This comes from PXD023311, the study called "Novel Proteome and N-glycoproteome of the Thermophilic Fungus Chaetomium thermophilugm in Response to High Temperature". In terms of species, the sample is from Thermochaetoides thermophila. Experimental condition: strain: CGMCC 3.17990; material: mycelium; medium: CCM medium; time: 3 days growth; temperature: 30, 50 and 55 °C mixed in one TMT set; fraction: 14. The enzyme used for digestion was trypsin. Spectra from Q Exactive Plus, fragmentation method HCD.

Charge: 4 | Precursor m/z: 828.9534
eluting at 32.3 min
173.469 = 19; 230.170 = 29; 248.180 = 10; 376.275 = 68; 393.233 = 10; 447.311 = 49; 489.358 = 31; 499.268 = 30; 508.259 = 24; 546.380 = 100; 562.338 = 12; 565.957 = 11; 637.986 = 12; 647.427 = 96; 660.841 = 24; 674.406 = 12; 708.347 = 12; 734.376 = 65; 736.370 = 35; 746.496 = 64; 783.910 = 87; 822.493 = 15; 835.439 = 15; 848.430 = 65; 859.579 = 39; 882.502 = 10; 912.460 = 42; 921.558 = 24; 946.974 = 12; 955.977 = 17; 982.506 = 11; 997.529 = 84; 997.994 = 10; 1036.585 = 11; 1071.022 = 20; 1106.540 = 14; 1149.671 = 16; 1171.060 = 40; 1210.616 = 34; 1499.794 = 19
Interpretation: [TMT6plex]-YAPIHADPPEFVEQSTEAEILVTGIK[TMT6plex] (90%)
Modified residues: a TMT 6/10/11-plex tag on the N-terminus and a TMT 6/10/11-plex tag on K26
Chemical formula: C146[13C]8H240N32[15N]2O46
Error: +4.5 ppm
Matched intensity: 75%
Backbone bonds with an ion: 19 of 25
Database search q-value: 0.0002
From protein: ATP synthase subunit beta (CTHT_0006240, G0RYC9)
Position in protein: 156-181
Organism: Chaetomium thermophilum
Measured neutral mass: 3311.784 Da
Order not fixed by the main ion series: A2-I4, H5-A6, P8-E10, T16-E17
Explained peaks:
m/z 546.380: y(3)
m/z 647.427: y(4)
m/z 783.910: b(12)++
m/z 997.529: b(7)
m/z 376.275: y(1)
m/z 848.430: b(13)++
m/z 734.376: b(11)++
m/z 746.496: y(5)
m/z 912.460: b(14)++
m/z 1171.060: b(19)++
m/z 859.579: y(6)
m/z 489.358: y(2)
m/z 499.268: b(7)++
m/z 230.170: intact tag
m/z 660.841: b(10)++
m/z 1071.022: b(17)++
m/z 955.977: b(15)++
m/z 1106.540: b(18)++
m/z 946.974: b(15)-H2O++
m/z 674.406: b(4)
m/z 393.233: b(1)
m/z 882.502: b(6)
m/z 997.994: b(16)-NH3++